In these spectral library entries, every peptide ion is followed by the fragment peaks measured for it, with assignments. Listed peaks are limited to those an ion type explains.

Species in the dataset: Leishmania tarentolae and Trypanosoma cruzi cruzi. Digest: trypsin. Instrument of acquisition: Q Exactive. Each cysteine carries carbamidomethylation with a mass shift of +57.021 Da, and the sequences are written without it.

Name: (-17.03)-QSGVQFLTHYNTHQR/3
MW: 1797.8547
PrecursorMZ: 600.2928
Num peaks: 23
175.119 352 y1
181.061 89 b2-H2O
199.072 72 b2
303.177 147 y2
327.166 999 a4
355.161 350 b4
372.187 87 int. SGVQ
440.237 120 y3
478.228 235 y7^2
483.220 119 b5
528.752 172 y8^2
541.285 150 y4
585.295 129 y9^2
630.289 57 b6
655.326 333 y5
658.828 251 y10^2
713.848 90 y11-H2O^2
714.347 257 y11-NH3^2
722.859 70 y11^2
818.390 597 y6
955.448 209 y7
1056.493 183 y8
1169.586 58 y9
Assignment confidence: 0.99

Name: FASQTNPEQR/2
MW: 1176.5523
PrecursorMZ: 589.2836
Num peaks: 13
101.072 106 imm Q
120.081 999 imm F
159.078 46 int. AS
175.120 96 y1
191.118 464 a2
216.098 193 int. SQ
219.113 429 b2
303.176 127 y2
529.274 460 y4
643.318 180 y5
744.365 414 y6
872.418 78 y7
959.456 304 y8
Assignment confidence: 0.99

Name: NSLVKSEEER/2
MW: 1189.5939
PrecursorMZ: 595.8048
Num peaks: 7
86.097 999 imm L/I
175.120 417 y1
202.082 894 b2
315.165 760 b3
649.276 767 y5
777.372 914 y6
876.436 948 y7
Assignment confidence: 0.99

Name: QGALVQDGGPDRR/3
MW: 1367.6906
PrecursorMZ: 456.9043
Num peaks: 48
101.071 238 a1
112.087 92 imm R-NH3
129.066 30 int. GA
157.134 115 int. AL-CO
158.093 69 a2
166.114 375 y2^2
168.077 211 b2-H2O
169.061 117 b2-NH3
175.119 292 y1
185.129 66 int. AL
185.165 136 int. LV-CO
186.088 113 b2
212.103 57 int. GGP
213.087 33 int. PD
213.160 50 int. LV
228.135 74 int. VQ
239.114 121 b3-H2O
240.098 126 b3-NH3
242.151 60 int. GAL
244.092 56 int. QD
257.124 85 b3
263.641 55 y4-NH3^2
292.151 28 y5-NH3^2
313.209 60 y2-H2O
314.192 47 y2-NH3
327.131 30 int. DGGP
329.175 999 y6^2
331.220 400 y2
343.160 53 int. VQD
352.198 180 b4-H2O
353.181 174 b4-NH3
386.689 151 y7^2
441.713 55 y8-H2O^2
442.207 183 y8-NH3^2
450.719 451 y8^2
450.901 473 p-H2O^3
500.253 694 y9^2
526.276 64 y4-NH3
556.795 181 y10^2
592.314 135 y11^2
620.824 120 y12^2
640.319 90 y6-NH3
657.346 60 y6
694.351 165 b7-H2O
755.349 73 y7-NH3
772.367 40 y7
883.396 41 y8-NH3
1020.476 58 b11-H2O
Assignment confidence: 0.99

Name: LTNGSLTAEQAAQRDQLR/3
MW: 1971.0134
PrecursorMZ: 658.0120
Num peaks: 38
144.077 35 int. NG-CO
157.108 31 y1-H2O
172.071 138 int. NG
175.119 283 y1
187.144 940 a2
197.129 201 b2-H2O
215.139 494 b2
216.099 121 int. TN
241.093 132 int. NGS-H2O
259.104 60 int. NGS
273.120 67 int. TNG
311.172 110 b3-H2O
329.181 30 b3
360.150 35 int. TNGS
386.204 40 b4
416.261 363 y3
455.225 77 b5-H2O
456.209 54 b5-NH3
473.236 38 b5
531.289 52 y4
543.291 80 y9^2
607.818 70 y10^2
643.335 256 y11^2
670.362 41 y5-NH3
685.349 33 y12-NH3^2
693.859 565 y12^2
750.398 384 y13^2
793.918 170 y14^2
794.420 214 y14^2 M+1
813.420 48 y15-H2O^2
822.427 481 y15^2
869.466 45 y7-NH3
870.443 83 y16-H2O^2
870.935 192 y16-NH3^2
879.449 999 y16^2
929.973 254 y17^2
940.503 62 y8-NH3
1197.599 40 y10-NH3
Assignment confidence: 0.99